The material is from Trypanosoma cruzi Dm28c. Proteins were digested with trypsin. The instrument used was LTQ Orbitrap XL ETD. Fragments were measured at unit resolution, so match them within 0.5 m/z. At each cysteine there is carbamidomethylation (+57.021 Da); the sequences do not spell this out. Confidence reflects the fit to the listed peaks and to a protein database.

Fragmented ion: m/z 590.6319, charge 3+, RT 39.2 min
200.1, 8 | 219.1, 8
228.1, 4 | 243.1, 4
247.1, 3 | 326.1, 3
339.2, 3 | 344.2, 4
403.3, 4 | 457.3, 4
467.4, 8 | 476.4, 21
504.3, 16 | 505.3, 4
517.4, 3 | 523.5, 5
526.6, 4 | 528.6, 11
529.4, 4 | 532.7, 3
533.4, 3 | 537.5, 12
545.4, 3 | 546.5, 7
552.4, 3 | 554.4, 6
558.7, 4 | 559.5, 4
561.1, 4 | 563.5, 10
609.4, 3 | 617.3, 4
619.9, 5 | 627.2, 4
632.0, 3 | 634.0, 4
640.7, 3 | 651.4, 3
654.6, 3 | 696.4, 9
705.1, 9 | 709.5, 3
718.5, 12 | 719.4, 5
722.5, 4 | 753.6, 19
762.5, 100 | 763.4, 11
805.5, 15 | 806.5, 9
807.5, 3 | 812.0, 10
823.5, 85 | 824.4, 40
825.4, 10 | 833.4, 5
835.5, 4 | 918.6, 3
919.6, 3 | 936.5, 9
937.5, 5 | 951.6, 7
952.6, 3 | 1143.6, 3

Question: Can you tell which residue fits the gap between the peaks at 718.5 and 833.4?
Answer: Spacing 114.9 -> aspartate (D), residue mass 115.0.

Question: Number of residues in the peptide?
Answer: The peptide is 18 residues long.

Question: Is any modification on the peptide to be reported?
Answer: Nope.

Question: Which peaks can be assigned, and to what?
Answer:
403.3,y5+
504.3,y6+
617.3,y7+
718.5,y8+
833.4,y9+
1143.6,y13+
705.1,y15++
762.5,y16++
812.0,y17++
247.1,b2+
627.2,b5+
634.0,b12++
563.5,y13-H2O++
344.2,b3-H2O+
609.4,b5-H2O+
219.1,a2+
505.3,y6+ 13C
719.4,y8+ 13C

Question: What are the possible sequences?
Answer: FVDQHPGGVDTLTGAAGK (prob. 99%)

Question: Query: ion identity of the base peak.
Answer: The peak at m/z 762.5 comes from y16++, that is, the last 16 residues (DQHPGGVDTLTGAAGK), charge 2+.

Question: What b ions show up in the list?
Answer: b2, b5 and b12.